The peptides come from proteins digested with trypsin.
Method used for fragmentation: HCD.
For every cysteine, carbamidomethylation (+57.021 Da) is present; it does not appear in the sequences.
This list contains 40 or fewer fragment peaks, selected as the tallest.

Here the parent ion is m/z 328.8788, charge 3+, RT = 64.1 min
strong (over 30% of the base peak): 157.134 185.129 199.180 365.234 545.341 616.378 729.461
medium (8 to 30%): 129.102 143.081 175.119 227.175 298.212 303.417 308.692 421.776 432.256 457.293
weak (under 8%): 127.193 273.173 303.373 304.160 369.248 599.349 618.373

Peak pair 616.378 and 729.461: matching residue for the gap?
Here the gap is 113.083, a match for leucine or isoleucine (L/I) with its residue mass of 113.084.

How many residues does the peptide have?
9 residues long.

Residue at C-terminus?
R, arginine.

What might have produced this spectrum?
AAILALKER
Estimated confidence: near certain
Other possibilities: none

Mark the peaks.
ion	m/z
y(1)	175.119
y(2)	304.160
y(3)	432.256
y(4)	545.341
y(4)^2	273.173
y(5)	616.378
y(5)^2	308.692
y(6)	729.461
y(6)^2	365.234
y(7)^2	421.776
y(8)^2	457.293
b(2)	143.081
b(4)	369.248
y(5)-NH3	599.349
internal-AI-CO	157.134
internal-AI	185.129
internal-IL-CO	199.180
internal-IL	227.175
internal-AIL	298.212

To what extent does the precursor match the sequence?
The calculated m/z is 328.8782, so the error is +1.8 ppm.

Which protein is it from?
Histone H3 (2, A0A2B4S651), residues 138 to 146.